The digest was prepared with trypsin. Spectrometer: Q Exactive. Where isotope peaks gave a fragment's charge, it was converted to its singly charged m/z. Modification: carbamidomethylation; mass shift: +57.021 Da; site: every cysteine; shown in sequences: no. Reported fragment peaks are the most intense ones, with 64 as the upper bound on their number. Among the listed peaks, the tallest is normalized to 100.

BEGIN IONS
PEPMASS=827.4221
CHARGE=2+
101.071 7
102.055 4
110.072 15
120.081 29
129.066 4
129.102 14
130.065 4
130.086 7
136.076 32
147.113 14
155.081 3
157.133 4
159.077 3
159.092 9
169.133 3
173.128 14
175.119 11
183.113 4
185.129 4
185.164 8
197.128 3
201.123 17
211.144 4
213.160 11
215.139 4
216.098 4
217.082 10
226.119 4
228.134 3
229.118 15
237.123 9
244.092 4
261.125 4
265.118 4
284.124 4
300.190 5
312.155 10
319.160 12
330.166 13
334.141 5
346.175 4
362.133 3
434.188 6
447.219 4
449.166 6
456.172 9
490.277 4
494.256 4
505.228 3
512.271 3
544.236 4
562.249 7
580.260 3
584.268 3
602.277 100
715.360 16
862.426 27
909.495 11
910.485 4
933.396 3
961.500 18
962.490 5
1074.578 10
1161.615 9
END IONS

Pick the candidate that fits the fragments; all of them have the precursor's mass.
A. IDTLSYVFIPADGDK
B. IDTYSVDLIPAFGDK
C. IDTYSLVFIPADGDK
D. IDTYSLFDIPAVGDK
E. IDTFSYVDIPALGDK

Candidate C. Matches (b and y ions) = 10 for A, 7 for B, 13 for C, 8 for D and 4 for E.

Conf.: very strong
Fragment annotation: 120.08 (imm. F), 129.10 (y(1)-H2O), 130.09 (y(1)-NH3), 136.08 (imm. Y), 147.11 (y(1)), 185.16 (internal LV-CO), 201.12 (a(2)), 211.14 (internal IP), 213.16 (internal LV), 217.08 (internal DT), 229.12 (b(2)), 237.12 (internal TY-CO), 244.09 (internal ADG), 265.12 (internal TY), 284.12 (internal PAD), 300.19 (internal SLV), 312.16 (b(3)-H2O), 319.16 (y(3)), 330.17 (b(3)), 434.19 (y(4)), 456.17 (internal PADGD), 505.23 (y(5)), 562.25 (b(5)-H2O), 580.26 (b(5)), 584.27 (y(6)-H2O), 602.28 (y(6)), 715.36 (y(7)), 862.43 (y(8)), 961.50 (y(9)), 1074.58 (y(10)), 1161.62 (y(11))